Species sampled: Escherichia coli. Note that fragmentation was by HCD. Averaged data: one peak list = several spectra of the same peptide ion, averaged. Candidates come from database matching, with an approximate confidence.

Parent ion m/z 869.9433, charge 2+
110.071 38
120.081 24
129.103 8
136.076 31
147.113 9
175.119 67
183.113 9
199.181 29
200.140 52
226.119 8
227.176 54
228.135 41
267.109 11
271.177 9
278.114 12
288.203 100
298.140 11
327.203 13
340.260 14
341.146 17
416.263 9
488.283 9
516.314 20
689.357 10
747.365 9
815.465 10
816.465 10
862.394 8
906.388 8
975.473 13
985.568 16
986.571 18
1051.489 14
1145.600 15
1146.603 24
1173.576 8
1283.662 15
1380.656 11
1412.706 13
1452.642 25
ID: NLVEHC(+58.01)GIALDEVLR (0.99)
Modifications: carboxymethylation on C6
Formula: C74H123N21O25S
Explained intensity: 49%
Bond coverage: 7 of 14
From protein: N-acetylglucosamine-6-phosphate deacetylase (nagA, P0AF18)
Taxon: Escherichia coli
Order not fixed by the main ion series: N1-L2, E4-C6, G7-I8, A9-D11, E12-V13
Ions assigned: 288.203 y2; 175.119 y1; 200.140 a2; 228.135 b2; 110.071 imm(H); 516.314 y4; 986.571 y9+i; 985.568 y9; 327.203 b3; 267.109 EH internal; 816.465 y7+i; 815.465 y7; 271.177 y2-NH3